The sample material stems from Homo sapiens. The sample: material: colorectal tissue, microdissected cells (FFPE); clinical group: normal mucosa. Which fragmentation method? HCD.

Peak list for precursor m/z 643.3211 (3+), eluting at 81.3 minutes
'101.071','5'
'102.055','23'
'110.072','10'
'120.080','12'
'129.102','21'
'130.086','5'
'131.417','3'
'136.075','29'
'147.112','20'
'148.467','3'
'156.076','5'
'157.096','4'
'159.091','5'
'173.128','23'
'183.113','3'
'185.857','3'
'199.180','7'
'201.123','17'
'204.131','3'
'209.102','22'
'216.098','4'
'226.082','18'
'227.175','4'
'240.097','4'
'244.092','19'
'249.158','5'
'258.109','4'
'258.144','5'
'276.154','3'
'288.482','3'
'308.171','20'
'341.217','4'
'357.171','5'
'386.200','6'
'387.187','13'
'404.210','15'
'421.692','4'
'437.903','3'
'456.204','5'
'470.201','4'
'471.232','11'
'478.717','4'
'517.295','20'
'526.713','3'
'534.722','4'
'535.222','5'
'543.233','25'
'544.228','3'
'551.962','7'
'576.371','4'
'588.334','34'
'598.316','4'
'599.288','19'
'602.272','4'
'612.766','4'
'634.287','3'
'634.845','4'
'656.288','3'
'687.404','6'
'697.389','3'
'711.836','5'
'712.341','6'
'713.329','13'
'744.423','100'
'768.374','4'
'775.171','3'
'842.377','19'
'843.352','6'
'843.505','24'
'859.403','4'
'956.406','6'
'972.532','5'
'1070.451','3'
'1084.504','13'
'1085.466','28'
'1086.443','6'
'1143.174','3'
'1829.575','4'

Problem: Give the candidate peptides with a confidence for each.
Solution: AHVYQNENEVGVAIQEK
Confidence in the match: very strong
Not ruled out: none found

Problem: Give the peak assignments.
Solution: [(744.42, "y7"), (588.33, "y5"), (136.08, "imm. Y"), (1085.47, "b9"), (543.23, "b9++"), (102.06, "imm. E"), (209.10, "b2"), (129.10, "y1-H2O"), (308.17, "b3"), (147.11, "y1"), (517.30, "y4"), (842.38, "b7"), (244.09, "internal-NE"), (599.29, "b5"), (226.08, "internal-NE-H2O"), (404.21, "y3"), (713.33, "b6"), (387.19, "y3-NH3"), (471.23, "b4"), (110.07, "imm. H"), (386.20, "y3-H2O"), (956.41, "b8"), (687.40, "y6"), (258.14, "y2-H2O"), (101.07, "imm. Q"), (357.17, "b6++"), (535.22, "b9-NH3++ 13C"), (972.53, "y9"), (130.09, "y1-NH3"), (240.10, "internal-QE-H2O"), (534.72, "b9-NH3++"), (470.20, "b8-NH3++"), (157.10, "internal-VG"), (478.72, "b8++"), (421.69, "b7++"), (258.11, "internal-QE"), (612.77, "b11-NH3++"), (216.10, "internal-NE-CO"), (341.22, "internal-GVAI"), (276.15, "y2")]

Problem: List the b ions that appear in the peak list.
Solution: b2, b3, b4, b5, b6, b7, b8 and b9.

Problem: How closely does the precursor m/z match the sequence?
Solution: -1.1 ppm, based on a calculated m/z of 643.3218.

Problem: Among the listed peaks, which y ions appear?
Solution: y1, y2, y3, y4, y5, y6, y7 and y9.

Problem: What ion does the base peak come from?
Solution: m/z 744.423 is identified as y7, representing the last 7 residues (GVAIQEK), charge 1+.